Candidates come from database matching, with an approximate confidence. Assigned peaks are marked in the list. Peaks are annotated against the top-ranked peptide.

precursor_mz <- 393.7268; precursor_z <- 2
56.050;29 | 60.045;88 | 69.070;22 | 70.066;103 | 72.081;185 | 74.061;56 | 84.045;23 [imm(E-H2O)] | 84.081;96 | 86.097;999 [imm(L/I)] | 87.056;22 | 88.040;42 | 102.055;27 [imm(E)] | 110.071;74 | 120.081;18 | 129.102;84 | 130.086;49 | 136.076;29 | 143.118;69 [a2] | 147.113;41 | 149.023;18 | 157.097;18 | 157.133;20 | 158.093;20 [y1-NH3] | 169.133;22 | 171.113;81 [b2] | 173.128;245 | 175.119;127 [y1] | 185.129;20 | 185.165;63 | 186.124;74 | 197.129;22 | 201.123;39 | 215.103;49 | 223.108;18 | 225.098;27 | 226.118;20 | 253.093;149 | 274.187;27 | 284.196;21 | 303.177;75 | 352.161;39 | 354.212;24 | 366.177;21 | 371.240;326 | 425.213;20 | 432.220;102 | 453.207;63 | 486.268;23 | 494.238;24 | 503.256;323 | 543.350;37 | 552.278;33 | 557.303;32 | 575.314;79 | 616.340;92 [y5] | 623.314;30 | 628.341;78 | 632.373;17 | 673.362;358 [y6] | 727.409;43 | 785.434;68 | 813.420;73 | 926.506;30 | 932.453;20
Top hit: LGAQELR
Probability correct: 0.85
Could also be: anything else (prob. 0.15)
Modifications: none
Formula: C33H59N11O11
Calculated mass: 785.4396 Da
Explained intensity: 35%
Backbone bonds with an ion: 3 of 6
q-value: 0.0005
Neutral mass: 785.439 Da

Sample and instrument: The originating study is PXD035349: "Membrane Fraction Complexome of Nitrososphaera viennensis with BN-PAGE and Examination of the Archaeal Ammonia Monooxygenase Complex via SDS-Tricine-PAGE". Organism of origin: Nitrososphaera viennensis EN76. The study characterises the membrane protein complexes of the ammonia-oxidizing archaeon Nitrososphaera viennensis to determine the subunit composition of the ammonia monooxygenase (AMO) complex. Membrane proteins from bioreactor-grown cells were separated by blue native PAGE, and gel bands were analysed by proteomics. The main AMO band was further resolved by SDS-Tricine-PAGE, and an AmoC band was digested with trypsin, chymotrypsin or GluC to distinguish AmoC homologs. Sample conditions: strain: EN76; material: membrane fraction; medium: freshwater medium with ammonium chloride and pyruvate; setting: continuous bioreactor culture; extract: n-dodecyl-beta-D-maltoside solubilised membrane proteins, gel bands. Digestion was done with trypsin. Instrument used: Q Exactive HF. The peak lists were processed by MaxQuant, which moves fragments of known charge to their 1+ m/z.